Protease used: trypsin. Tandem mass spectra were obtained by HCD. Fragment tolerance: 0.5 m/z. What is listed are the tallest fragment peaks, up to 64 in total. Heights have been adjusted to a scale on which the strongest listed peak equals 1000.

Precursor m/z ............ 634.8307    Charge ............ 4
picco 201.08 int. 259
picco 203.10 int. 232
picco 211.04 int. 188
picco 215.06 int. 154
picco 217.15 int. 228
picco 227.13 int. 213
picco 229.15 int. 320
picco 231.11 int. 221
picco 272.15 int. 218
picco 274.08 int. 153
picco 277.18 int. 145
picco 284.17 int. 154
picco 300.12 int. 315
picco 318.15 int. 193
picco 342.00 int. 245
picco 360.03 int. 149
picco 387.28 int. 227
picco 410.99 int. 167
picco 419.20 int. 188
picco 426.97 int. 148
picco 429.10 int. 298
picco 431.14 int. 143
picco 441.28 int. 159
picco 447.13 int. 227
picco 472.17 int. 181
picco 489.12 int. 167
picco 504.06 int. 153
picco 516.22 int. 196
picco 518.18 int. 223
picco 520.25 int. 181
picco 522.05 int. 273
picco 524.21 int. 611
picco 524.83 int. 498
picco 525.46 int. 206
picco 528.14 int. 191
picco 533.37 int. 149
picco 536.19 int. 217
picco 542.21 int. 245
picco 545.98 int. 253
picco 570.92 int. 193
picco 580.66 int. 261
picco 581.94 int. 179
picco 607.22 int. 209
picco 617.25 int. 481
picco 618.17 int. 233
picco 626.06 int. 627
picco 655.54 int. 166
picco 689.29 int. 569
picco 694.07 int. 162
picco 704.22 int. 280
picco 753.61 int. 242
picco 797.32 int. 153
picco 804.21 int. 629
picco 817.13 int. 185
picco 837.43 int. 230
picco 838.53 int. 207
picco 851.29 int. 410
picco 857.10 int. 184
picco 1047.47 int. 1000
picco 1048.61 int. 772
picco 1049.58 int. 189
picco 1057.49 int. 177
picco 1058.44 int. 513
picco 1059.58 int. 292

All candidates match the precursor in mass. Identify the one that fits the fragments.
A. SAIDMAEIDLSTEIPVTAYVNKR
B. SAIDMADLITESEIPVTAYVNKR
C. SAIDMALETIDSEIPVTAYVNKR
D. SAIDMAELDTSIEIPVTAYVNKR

Choice B (SAIDMADLITESEIPVTAYVNKR). Matching b and y ions: 13 for A, 16 for B, 12 for C and 12 for D.

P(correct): 0.99
What each peak is: {"1047.47": "y9", "1048.61": "y9 M+1", "804.21": "y14^2", "524.21": "y9^2", "689.29": "y12^2 or b13^2", "851.29": "y7", "704.22": "b7", "580.66": "b11^2 or y10^2", "753.61": "y13^2", "387.28": "b4", "518.18": "b5", "272.15": "b3", "516.22": "y4", "817.13": "b8 or y22^3"}